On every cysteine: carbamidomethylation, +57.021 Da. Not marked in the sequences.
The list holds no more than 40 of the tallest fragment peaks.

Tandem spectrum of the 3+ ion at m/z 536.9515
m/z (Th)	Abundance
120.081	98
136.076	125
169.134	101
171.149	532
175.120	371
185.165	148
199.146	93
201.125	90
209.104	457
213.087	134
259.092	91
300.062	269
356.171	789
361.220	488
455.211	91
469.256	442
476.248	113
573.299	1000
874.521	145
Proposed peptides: {"AHFIPVEELPDSVR": 0.99}
Modifications: none; Theoretical neutral mass: 1607.8308 Da; Error: +1.2 ppm; Explained intensity: 73%; Bond coverage: 7 of 13; Observed mass: 1607.833 Da; Order not fixed by the main ion series: A1-H2, P5-L9, S12-V13
Peak identities: 120.081: imm F | 175.120: y1 | 209.104: b2 | 213.087: int. PD | 259.092: int. EE | 356.171: b3 | 361.220: y3 | 455.211: int. PVEE | 469.256: b4 | 476.248: y4 | 573.299: y5

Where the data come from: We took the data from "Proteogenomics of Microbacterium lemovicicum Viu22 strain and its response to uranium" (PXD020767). Species of origin: Microbacterium sp. LEw-1055. Experimental condition: strain: Viu22. Cleaved with trypsin. Mass spectrometer: Q Exactive HF.